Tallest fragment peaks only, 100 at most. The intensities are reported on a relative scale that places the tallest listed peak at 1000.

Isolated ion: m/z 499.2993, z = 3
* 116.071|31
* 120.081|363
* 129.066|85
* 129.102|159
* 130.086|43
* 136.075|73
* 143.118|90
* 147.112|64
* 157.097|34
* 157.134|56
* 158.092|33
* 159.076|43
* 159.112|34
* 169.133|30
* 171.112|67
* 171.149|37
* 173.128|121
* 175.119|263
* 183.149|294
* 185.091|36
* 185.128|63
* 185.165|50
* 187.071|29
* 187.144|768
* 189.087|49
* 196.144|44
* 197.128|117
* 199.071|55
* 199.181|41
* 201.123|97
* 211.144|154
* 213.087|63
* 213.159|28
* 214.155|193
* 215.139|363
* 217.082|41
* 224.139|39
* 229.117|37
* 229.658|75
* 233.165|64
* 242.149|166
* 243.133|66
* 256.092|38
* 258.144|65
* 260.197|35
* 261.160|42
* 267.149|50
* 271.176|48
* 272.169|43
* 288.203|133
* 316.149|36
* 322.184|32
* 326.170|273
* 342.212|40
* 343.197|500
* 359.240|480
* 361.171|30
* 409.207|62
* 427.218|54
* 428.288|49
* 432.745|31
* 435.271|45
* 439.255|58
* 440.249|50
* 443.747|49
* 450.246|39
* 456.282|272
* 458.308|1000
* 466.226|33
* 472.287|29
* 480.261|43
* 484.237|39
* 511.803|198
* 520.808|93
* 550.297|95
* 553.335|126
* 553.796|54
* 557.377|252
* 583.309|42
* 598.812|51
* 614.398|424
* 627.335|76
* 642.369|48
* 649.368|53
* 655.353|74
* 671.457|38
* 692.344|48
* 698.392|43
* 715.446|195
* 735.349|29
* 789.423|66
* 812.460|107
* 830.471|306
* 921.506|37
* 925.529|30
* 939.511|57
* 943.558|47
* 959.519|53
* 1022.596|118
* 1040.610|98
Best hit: TLQIPIDTGVVALR, firm, 99%
Molecular formula: C67H118N18O20
Matched intensity: 75%
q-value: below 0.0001
Precursor neutral mass: 1494.876 Da
Order not fixed by the main ion series: T1-L2
Matched peaks: {"129.10": "int. GV-CO", "143.12": "int. VA-CO", "157.10": "int. GV", "157.13": "int. AL-CO", "158.09": "y1-NH3", "159.08": "int. TG", "171.11": "int. VA", "175.12": "y1", "183.15": "int. IP-CO", "185.13": "int. AL", "187.14": "a2", "189.09": "int. DT-CO", "197.13": "b2-H2O", "199.07": "int. DT-H2O", "201.12": "int. ID-CO", "211.14": "int. IP", "214.16": "int. LQ-CO", "215.14": "b2", "217.08": "int. DT", "229.12": "int. ID", "229.66": "y4++", "242.15": "int. LQ", "258.14": "int. TGV", "271.18": "y2-NH3", "288.20": "y2", "326.17": "b3-NH3", "342.21": "y3-NH3", "343.20": "b3", "359.24": "y3", "427.22": "int. PIDT", "428.29": "a4", "439.26": "b4-NH3", "456.28": "b4", "458.31": "y4", "472.29": "y9++", "484.24": "int. PIDTG", "511.80": "y10-H2O++", "520.81": "y10++", "553.34": "b5", "557.38": "y5", "583.31": "int. PIDTGV", "614.40": "y6", "715.45": "y7", "812.46": "y8-H2O", "830.47": "y8", "921.51": "b9-H2O", "939.51": "b9", "943.56": "y9", "1022.60": "y10-H2O", "1040.61": "y10"}

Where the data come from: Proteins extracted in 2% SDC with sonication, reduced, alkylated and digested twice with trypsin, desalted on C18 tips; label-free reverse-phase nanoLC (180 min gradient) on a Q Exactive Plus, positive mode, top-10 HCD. enzyme=trypsin. Note that fragmentation was by HCD.